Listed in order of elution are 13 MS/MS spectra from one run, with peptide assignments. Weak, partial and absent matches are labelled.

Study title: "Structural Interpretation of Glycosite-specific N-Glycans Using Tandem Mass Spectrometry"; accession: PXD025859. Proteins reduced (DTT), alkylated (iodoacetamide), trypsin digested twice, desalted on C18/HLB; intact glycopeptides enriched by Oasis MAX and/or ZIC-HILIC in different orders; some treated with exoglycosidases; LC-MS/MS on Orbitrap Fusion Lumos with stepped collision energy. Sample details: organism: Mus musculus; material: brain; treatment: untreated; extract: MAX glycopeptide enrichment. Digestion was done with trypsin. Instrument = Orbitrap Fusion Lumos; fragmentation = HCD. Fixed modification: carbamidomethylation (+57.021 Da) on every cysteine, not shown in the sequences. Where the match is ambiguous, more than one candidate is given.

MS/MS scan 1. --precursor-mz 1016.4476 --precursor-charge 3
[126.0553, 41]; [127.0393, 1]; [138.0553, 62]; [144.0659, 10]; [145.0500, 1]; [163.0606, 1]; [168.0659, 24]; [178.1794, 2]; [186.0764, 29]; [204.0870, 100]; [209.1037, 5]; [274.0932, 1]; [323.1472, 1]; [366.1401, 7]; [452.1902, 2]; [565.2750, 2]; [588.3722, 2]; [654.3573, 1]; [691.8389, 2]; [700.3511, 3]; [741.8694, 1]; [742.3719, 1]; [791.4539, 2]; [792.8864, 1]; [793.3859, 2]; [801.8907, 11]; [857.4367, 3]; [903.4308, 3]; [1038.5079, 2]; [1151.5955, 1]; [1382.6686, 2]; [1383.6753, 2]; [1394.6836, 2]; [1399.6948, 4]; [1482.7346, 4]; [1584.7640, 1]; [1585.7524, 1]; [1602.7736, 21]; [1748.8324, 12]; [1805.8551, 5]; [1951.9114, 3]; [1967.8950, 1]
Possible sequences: {"AHNELGTNSTSLR plus an N-glycan near 1648 Da; its composition is open": 0.90}
Precursor neutral mass: 3046.321 Da
Peak annotations: HexNAc fragment = 138.0553, HexNAc fragment = 144.0659, HexNAc-2H2O = 168.0659, HexNAc-H2O = 186.0764, HexNAc = 204.0870, b_2 = 209.1037, b_3 = 323.1472, HexHexNAc = 366.1401, b_4 = 452.1902, b_5 = 565.2750, Y0(2+) = 700.3511, Y1(2+) = 801.8907, Y2(2+) = 903.4308, Y0 = 1399.6948, Y1 = 1602.7736, Y1+Fuc = 1748.8324, Y2 = 1805.8551, Y2+Fuc = 1951.9114, Y3 = 1967.8950

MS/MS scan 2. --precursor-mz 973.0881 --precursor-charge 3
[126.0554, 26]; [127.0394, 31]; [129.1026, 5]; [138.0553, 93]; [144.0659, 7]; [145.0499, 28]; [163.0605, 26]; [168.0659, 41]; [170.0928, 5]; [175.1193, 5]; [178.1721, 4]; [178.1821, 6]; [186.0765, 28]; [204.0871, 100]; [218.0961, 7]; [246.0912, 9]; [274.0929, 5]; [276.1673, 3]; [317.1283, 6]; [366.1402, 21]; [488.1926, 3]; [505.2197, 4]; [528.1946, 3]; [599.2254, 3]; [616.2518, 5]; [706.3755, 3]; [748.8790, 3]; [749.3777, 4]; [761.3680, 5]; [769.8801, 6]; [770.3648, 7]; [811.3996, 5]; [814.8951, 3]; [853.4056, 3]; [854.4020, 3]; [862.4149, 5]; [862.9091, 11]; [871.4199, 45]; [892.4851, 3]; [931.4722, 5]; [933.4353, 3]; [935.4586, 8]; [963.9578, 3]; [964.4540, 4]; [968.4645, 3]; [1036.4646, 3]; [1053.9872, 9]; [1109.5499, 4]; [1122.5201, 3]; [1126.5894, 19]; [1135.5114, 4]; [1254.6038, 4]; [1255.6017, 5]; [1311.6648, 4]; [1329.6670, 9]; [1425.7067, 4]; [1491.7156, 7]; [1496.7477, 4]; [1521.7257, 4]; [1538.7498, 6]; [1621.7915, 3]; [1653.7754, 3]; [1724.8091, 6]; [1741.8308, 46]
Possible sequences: {"NMANGQPHSVNITR, glycosylated (about 1379 Da of glycan, composition uncertain)": 0.90}
Precursor neutral mass: 2916.242 Da
Peak annotations: HexNAc fragment = 138.0553, HexNAc fragment = 144.0659, HexNAc-2H2O = 168.0659, y_1 = 175.1193, HexNAc-H2O = 186.0765, HexNAc = 204.0871, a_2 = 218.0961, b_2 = 246.0912, y_2 = 276.1673, b_3 = 317.1283, HexHexNAc = 366.1402, b_5 = 488.1926, Hex2HexNAc = 528.1946, b_6-NH3 = 599.2254, b_6 = 616.2518, Y0(2+) = 769.8801, Y1(2+) = 871.4199, b_10 = 1036.4646, Y3(2+) = 1053.9872, Y0 = 1538.7498, Y1 = 1741.8308

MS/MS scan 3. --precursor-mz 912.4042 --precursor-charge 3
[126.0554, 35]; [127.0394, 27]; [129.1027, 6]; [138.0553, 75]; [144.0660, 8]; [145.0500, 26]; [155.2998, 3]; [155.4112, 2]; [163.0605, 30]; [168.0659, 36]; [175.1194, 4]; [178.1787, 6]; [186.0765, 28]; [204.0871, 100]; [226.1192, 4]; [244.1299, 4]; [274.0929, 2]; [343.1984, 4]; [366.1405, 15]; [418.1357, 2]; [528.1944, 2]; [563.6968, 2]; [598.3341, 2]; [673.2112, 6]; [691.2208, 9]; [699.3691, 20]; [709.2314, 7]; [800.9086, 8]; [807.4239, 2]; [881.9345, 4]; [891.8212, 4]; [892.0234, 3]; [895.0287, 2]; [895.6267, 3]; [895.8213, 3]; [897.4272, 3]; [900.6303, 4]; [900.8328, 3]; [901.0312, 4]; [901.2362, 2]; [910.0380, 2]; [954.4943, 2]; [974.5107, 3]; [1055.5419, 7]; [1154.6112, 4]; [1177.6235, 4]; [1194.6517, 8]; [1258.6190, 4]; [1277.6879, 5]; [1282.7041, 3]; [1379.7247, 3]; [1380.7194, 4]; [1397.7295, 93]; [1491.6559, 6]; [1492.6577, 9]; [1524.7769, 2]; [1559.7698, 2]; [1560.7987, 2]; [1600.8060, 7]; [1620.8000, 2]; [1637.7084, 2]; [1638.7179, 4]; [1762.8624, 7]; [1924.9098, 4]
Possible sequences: {"DKVTFINTTR, glycosylated (about 1541 Da of glycan, composition uncertain)": 0.90}
Precursor neutral mass: 2734.191 Da
Peak annotations: HexNAc fragment = 138.0553, HexNAc fragment = 144.0660, HexNAc-2H2O = 168.0659, y_1 = 175.1194, HexNAc-H2O = 186.0765, HexNAc = 204.0871, b_2-H2O = 226.1192, b_2 = 244.1299, b_3 = 343.1984, HexHexNAc = 366.1405, Hex2HexNAc = 528.1944, Y1(2+) = 699.3691, Y2(2+) = 800.9086, Y3(2+) = 881.9345, Y0 = 1194.6517, Y1 = 1397.7295, Y2 = 1600.8060, Y3 = 1762.8624, Y4 = 1924.9098

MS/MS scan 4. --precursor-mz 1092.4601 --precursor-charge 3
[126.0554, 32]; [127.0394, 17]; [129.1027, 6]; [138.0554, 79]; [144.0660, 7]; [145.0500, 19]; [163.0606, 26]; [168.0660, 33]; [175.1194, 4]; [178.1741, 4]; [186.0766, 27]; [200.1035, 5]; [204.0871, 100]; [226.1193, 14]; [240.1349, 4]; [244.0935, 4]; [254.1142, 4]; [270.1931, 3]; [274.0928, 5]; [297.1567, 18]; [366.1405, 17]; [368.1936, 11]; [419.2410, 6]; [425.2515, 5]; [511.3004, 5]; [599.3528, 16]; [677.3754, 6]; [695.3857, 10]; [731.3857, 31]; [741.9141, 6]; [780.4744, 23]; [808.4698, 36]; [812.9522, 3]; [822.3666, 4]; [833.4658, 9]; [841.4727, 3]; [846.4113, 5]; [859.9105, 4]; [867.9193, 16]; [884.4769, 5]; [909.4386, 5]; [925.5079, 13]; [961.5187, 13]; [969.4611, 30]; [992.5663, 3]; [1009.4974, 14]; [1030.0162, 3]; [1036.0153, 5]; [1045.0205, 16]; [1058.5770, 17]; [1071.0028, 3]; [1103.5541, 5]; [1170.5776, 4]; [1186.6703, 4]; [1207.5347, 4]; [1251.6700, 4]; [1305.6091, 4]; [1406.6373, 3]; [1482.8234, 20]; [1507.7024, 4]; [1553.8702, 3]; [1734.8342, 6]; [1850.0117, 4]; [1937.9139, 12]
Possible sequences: {"IN[+1540.5285]TTSDEKDPTNPFR": 0.90}
Elemental formula: C131H211N23O73
Theoretical neutral mass: 3274.3506 Da
Protein match: Disintegrin and metalloproteinase domain-containing protein 10 (Adam10, O35598)
Organism: Mus musculus
Precursor neutral mass: 3274.358 Da
Peak annotations: HexNAc fragment = 138.0554, HexNAc fragment = 144.0660, HexNAc-2H2O = 168.0660, y_1 = 175.1194, HexNAc-H2O = 186.0766, HexNAc = 204.0871, HexHexNAc = 366.1405, y_3 = 419.2410, y_6 = 731.3857, Y4(3+) = 822.3666, y_7 = 846.4113, Y0(2+) = 867.9193, Y1(2+) = 969.4611, Y2(2+) = 1071.0028, y_9 = 1103.5541, y_11 = 1305.6091, y_13 = 1507.7024, Y0 = 1734.8342, Y1 = 1937.9139

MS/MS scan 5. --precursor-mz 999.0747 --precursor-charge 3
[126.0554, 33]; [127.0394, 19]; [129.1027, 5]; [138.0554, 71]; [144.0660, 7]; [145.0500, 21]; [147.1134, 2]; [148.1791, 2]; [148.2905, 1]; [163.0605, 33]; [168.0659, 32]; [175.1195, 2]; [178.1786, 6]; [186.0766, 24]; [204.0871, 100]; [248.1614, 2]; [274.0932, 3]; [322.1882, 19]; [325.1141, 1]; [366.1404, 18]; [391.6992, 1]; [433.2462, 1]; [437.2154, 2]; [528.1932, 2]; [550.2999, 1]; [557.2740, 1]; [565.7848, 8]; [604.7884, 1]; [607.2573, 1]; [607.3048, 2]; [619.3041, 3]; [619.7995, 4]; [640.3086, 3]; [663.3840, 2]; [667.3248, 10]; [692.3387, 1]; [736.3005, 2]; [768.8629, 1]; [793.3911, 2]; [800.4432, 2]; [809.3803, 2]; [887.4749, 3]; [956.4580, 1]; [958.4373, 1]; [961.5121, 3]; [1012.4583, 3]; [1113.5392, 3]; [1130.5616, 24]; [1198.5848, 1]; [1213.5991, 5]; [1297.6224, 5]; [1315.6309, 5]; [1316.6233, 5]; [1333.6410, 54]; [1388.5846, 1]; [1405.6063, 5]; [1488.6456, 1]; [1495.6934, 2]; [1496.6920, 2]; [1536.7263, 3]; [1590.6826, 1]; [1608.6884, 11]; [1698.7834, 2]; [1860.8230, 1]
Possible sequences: {"N[+1864.6342]ESHLIDFR": 0.90}
Elemental formula: C119H191N17O71
Theoretical neutral mass: 2994.1858 Da
Precursor neutral mass: 2994.202 Da
Peak annotations: HexNAc fragment = 138.0554, HexNAc fragment = 144.0660, HexNAc-2H2O = 168.0659, y_1 = 175.1195, HexNAc-H2O = 186.0766, HexNAc = 204.0871, y_2 = 322.1882, HexHexNAc = 366.1404, y_3 = 437.2154, Hex2HexNAc = 528.1932, y_4 = 550.2999, Y0(2+) = 565.7848, y_5 = 663.3840, Y1(2+) = 667.3248, Y2(2+) = 768.8629, y_6 = 800.4432, b_7 = 809.3803, y_7 = 887.4749, b_8 = 956.4580, Y0 = 1130.5616, Y1 = 1333.6410, Y2 = 1536.7263, Y3 = 1698.7834, Y4 = 1860.8230

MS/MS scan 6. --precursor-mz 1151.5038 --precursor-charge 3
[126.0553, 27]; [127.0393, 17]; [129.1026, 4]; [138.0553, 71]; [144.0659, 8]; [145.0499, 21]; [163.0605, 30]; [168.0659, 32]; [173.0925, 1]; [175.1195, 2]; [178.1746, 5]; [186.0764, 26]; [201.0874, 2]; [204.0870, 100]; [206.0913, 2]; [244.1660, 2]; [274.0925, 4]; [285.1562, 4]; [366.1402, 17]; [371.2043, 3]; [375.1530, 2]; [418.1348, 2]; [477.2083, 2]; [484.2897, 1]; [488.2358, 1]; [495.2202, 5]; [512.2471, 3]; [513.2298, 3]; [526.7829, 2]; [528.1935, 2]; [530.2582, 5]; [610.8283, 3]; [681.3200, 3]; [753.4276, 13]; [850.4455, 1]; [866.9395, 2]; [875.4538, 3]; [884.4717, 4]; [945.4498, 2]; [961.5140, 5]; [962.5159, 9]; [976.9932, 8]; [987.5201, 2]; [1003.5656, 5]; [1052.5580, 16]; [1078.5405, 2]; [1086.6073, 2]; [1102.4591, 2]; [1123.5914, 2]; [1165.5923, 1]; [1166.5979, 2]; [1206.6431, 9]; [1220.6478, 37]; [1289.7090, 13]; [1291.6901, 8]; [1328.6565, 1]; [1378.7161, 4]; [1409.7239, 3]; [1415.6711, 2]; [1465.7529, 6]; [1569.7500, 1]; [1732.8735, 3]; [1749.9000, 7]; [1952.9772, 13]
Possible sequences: {"GNLSSAPAPAMPTALHSK plus an N-glycan near 1703 Da; its composition is open": 0.90}
Precursor neutral mass: 3451.490 Da
Peak annotations: y_1-H2O = 129.1026, HexNAc fragment = 138.0553, HexNAc fragment = 144.0659, HexNAc-2H2O = 168.0659, int TA = 173.0925, HexNAc-H2O = 186.0764, HexNAc = 204.0870, b_3 = 285.1562, HexHexNAc = 366.1402, y_3 = 371.2043, y_4 = 484.2897, b_6-H2O = 512.2471, b_6-NH3 = 513.2298, y_10(2+) = 526.7829, Hex2HexNAc = 528.1935, b_6 = 530.2582, y_12(2+) = 610.8283, b_8-NH3 = 681.3200, y_7 = 753.4276, Y0(2+) = 875.4538, y_8 = 884.4717, Y1(2+) = 976.9932, y_10 = 1052.5580, Y2(2+) = 1078.5405, y_11 = 1123.5914, y_12 = 1220.6478, y_13 = 1291.6901, y_14 = 1378.7161, y_15 = 1465.7529, Y0 = 1749.9000, Y1 = 1952.9772

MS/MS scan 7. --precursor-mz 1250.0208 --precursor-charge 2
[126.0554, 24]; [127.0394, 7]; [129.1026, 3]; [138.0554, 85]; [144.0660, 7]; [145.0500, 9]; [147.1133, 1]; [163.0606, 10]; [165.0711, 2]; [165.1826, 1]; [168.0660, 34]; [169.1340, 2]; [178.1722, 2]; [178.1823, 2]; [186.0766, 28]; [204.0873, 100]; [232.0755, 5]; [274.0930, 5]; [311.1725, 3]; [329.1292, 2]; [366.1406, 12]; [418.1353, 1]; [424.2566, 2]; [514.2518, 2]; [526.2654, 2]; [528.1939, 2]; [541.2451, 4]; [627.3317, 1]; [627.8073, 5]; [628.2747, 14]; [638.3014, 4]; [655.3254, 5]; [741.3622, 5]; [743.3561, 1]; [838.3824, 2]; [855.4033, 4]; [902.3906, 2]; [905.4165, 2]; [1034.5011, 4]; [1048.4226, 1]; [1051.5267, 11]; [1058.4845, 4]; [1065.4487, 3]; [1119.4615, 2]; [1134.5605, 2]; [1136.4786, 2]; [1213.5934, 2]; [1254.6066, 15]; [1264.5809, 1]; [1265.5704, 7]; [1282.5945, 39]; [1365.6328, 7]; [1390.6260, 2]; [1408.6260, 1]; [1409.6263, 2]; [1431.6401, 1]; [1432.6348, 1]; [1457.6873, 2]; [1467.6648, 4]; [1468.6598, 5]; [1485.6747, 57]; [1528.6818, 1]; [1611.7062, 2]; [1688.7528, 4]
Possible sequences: {"CAPVNISCYAK with an N-glycan of about 1216 Da, composition not settled": 0.90}
Precursor neutral mass: 2498.027 Da
Peak annotations: y_1-H2O = 129.1026, HexNAc fragment = 138.0554, HexNAc fragment = 144.0660, y_1 = 147.1133, HexNAc-2H2O = 168.0660, HexNAc-H2O = 186.0766, HexNAc = 204.0873, b_2 = 232.0755, int PVN = 311.1725, b_3 = 329.1292, HexHexNAc = 366.1406, int PVNI = 424.2566, y_9(2+) = 526.2654, Hex2HexNAc = 528.1939, y_4 = 541.2451, a_6 = 627.3317, y_5 = 628.2747, b_6-NH3 = 638.3014, b_6 = 655.3254, y_6 = 741.3622, y_7-NH3 = 838.3824, y_7 = 855.4033, b_8 = 902.3906, y_9-NH3 = 1034.5011, b_9-NH3 = 1048.4226, y_9 = 1051.5267, b_9 = 1065.4487, b_10-NH3 = 1119.4615, b_10 = 1136.4786, Y0 = 1282.5945, Y1 = 1485.6747, Y2 = 1688.7528

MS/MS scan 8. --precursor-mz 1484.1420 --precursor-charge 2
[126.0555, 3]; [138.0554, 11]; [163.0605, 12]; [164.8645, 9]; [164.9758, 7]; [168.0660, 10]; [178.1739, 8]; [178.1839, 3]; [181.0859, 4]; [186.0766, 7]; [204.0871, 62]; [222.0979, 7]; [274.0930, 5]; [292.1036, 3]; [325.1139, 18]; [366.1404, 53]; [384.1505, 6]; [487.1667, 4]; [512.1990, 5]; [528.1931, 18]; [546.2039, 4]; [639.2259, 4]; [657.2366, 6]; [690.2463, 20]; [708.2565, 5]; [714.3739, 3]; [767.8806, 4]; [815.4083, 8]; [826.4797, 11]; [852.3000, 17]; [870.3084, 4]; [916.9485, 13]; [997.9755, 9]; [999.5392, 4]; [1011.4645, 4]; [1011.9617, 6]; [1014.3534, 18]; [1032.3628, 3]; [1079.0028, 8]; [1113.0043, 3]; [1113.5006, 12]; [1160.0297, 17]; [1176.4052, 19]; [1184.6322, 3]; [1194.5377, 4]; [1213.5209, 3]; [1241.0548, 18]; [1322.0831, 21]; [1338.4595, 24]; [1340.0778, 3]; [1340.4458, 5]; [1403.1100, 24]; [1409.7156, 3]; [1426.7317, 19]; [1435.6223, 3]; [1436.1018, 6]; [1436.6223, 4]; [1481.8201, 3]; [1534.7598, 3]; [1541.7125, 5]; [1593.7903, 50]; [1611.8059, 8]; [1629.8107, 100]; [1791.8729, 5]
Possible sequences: unknown
Precursor neutral mass: 2966.269 Da

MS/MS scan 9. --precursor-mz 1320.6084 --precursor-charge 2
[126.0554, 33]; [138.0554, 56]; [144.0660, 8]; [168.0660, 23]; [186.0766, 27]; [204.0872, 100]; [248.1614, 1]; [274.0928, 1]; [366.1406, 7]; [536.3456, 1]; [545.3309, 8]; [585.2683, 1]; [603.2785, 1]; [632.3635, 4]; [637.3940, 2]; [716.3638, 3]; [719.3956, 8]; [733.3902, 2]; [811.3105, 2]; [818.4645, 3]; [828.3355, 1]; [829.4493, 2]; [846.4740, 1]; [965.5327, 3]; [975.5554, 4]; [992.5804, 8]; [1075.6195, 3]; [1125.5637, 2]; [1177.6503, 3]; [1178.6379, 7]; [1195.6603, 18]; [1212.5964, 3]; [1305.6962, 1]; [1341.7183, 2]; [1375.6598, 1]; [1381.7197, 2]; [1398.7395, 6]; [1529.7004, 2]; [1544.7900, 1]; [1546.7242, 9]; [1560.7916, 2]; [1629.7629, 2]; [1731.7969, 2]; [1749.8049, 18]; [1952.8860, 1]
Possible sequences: {"QNITYLLK, glycosylated (about 1648 Da of glycan, composition uncertain)": 0.90}
Precursor neutral mass: 2639.202 Da
Peak annotations: HexNAc fragment = 138.0554, HexNAc fragment = 144.0660, HexNAc-2H2O = 168.0660, HexNAc-H2O = 186.0766, HexNAc = 204.0872, HexHexNAc = 366.1406, y_4 = 536.3456, b_5-NH3 = 603.2785, y_5 = 637.3940, b_6-NH3 = 716.3638, b_6 = 733.3902, b_7-NH3 = 829.4493, b_7 = 846.4740, Y0 = 992.5804, Y1 = 1195.6603, Y1+Fuc = 1341.7183, Y2 = 1398.7395, Y2+Fuc = 1544.7900, Y3 = 1560.7916

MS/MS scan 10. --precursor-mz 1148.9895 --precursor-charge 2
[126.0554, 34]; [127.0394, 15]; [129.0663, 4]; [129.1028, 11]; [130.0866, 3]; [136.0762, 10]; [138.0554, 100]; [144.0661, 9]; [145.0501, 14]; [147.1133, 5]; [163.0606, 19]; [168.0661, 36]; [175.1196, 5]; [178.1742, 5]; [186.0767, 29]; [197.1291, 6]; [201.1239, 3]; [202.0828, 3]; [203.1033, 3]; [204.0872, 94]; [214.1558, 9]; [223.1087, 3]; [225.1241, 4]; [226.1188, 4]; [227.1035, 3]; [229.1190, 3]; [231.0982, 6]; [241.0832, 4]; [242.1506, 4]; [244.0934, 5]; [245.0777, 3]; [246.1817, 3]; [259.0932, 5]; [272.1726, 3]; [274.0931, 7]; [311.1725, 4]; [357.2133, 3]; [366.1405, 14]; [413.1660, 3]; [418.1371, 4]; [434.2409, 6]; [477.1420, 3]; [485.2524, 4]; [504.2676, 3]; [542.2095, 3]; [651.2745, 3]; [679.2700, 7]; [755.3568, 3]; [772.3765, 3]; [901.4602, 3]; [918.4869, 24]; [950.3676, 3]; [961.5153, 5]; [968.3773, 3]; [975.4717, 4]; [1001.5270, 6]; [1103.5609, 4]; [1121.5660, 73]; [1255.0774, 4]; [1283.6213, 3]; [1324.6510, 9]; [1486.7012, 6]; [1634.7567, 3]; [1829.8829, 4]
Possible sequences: {"WANITWK, glycosylated (about 1378 Da of glycan, composition uncertain)": 0.90}
Precursor neutral mass: 2295.964 Da
Peak annotations: y_1-H2O = 129.1028, y_1-NH3 = 130.0866, HexNAc fragment = 138.0554, HexNAc fragment = 144.0661, y_1 = 147.1133, HexNAc-2H2O = 168.0661, HexNAc-H2O = 186.0767, HexNAc = 204.0872, HexHexNAc = 366.1405, y_3 = 434.2409, b_4 = 485.2524, b_6-NH3 = 755.3568, b_6 = 772.3765, Y0 = 918.4869, Y1 = 1121.5660, Y2 = 1324.6510, Y3 = 1486.7012

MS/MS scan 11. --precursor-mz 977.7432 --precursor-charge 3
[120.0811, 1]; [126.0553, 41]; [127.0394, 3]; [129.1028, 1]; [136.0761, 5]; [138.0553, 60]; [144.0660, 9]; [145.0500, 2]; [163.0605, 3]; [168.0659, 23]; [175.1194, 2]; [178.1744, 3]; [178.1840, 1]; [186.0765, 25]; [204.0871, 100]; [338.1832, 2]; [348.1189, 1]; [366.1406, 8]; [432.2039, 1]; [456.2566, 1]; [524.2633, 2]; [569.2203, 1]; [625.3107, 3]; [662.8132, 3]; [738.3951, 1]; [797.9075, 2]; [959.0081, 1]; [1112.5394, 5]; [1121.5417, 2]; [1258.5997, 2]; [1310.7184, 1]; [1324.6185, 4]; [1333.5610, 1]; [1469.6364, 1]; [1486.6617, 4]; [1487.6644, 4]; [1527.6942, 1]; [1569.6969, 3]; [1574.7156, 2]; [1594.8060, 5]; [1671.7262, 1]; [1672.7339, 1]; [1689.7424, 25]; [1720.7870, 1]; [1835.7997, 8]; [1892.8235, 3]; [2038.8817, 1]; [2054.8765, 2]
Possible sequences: {"DSYPDGNITWYR with an N-glycan of about 1445 Da, composition not settled": 0.90}
Precursor neutral mass: 2930.208 Da
Peak annotations: immonium Y = 136.0761, HexNAc fragment = 138.0553, HexNAc fragment = 144.0660, HexNAc-2H2O = 168.0659, y_1 = 175.1194, HexNAc-H2O = 186.0765, HexNAc = 204.0871, y_2 = 338.1832, b_3-H2O = 348.1189, HexHexNAc = 366.1406, y_3 = 524.2633, y_4 = 625.3107, y_5 = 738.3951, y_9 = 1121.5417, Y0 = 1486.6617, Y0 M+1 = 1487.6644, Y1 = 1689.7424, Y1+Fuc = 1835.7997, Y2 = 1892.8235, Y2+Fuc = 2038.8817, Y3 = 2054.8765

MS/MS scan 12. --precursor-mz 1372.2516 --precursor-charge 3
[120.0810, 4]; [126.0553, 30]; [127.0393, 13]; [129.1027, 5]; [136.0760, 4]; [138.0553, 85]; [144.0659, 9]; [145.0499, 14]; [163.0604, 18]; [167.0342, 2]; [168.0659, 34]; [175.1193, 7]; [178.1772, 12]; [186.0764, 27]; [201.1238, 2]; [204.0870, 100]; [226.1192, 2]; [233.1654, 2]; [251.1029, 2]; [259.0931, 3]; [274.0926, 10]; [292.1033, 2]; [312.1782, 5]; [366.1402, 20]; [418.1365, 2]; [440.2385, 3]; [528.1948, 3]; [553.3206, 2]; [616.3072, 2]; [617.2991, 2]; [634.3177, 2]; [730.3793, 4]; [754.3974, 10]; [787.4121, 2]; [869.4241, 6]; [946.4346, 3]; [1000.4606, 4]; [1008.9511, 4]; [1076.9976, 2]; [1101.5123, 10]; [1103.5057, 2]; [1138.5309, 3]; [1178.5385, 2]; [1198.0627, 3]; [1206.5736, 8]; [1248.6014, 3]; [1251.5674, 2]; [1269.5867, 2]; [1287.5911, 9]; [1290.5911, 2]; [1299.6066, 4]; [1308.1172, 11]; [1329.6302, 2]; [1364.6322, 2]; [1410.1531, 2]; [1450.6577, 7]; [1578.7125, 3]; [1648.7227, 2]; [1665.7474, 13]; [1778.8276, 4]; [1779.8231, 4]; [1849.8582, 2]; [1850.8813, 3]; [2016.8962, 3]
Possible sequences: {"FLNSTAISQYWTMDSNLQHR with an N-glycan of about 1703 Da, composition not settled": 0.90}
Precursor neutral mass: 4113.733 Da
Peak annotations: immonium F = 120.0810, immonium Y = 136.0760, HexNAc fragment = 138.0553, HexNAc fragment = 144.0659, HexNAc-2H2O = 168.0659, y_1 = 175.1193, HexNAc-H2O = 186.0764, int IS = 201.1238, HexNAc = 204.0870, a_2 = 233.1654, y_2 = 312.1782, HexHexNAc = 366.1402, y_3 = 440.2385, Hex2HexNAc = 528.1948, y_4 = 553.3206, b_6-H2O = 616.3072, b_6-NH3 = 617.2991, b_6 = 634.3177, b_7-NH3 = 730.3793, y_6 = 754.3974, y_7 = 869.4241, y_8 = 1000.4606, y_9 = 1101.5123, Y0(2+) = 1206.5736, y_10-H2O = 1269.5867, y_10 = 1287.5911, Y1(2+) = 1308.1172, y_11 = 1450.6577, y_12 = 1578.7125, y_13-NH3 = 1648.7227, y_13 = 1665.7474, y_14 = 1778.8276, y_14 M+1 = 1779.8231, y_15 = 1849.8582

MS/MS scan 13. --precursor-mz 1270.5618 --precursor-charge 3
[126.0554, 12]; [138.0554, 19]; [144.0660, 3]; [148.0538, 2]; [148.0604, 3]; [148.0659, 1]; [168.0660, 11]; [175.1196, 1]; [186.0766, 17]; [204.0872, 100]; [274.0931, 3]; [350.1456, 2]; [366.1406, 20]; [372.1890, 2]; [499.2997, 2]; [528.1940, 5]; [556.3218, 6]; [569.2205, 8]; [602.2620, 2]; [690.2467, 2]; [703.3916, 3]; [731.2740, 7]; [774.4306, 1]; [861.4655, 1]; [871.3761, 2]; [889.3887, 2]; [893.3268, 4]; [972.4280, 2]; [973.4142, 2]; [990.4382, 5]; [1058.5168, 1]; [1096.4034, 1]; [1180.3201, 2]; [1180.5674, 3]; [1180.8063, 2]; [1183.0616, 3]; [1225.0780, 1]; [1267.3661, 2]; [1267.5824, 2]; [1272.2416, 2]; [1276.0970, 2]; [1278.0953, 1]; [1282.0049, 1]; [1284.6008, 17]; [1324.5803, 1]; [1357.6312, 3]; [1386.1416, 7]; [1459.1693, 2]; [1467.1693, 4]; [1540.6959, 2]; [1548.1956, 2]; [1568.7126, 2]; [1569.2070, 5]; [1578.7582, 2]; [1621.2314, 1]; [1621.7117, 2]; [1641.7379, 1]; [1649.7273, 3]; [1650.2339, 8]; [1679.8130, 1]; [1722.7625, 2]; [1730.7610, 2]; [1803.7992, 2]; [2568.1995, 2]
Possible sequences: {"NNMEITWTPMNATSAFGPNLR, glycosylated (about 1445 Da of glycan, composition uncertain)": 0.90}
Precursor neutral mass: 3808.664 Da
Peak annotations: HexNAc fragment = 138.0554, HexNAc fragment = 144.0660, HexNAc-2H2O = 168.0660, y_1 = 175.1196, HexNAc-H2O = 186.0766, HexNAc = 204.0872, HexHexNAc = 366.1406, y_4 = 499.2997, Hex2HexNAc = 528.1940, y_5 = 556.3218, b_5 = 602.2620, y_6 = 703.3916, y_7 = 774.4306, y_8 = 861.4655, b_7-H2O = 871.3761, b_7 = 889.3887, b_8-H2O = 972.4280, b_8-NH3 = 973.4142, b_8 = 990.4382, Y0(2+) = 1183.0616, Y1(2+) = 1284.6008, Y1+Fuc(2+) = 1357.6312, Y2(2+) = 1386.1416, Y2+Fuc(2+) = 1459.1693, Y3(2+) = 1467.1693, Y4(2+) = 1548.1956, Y1 = 2568.1995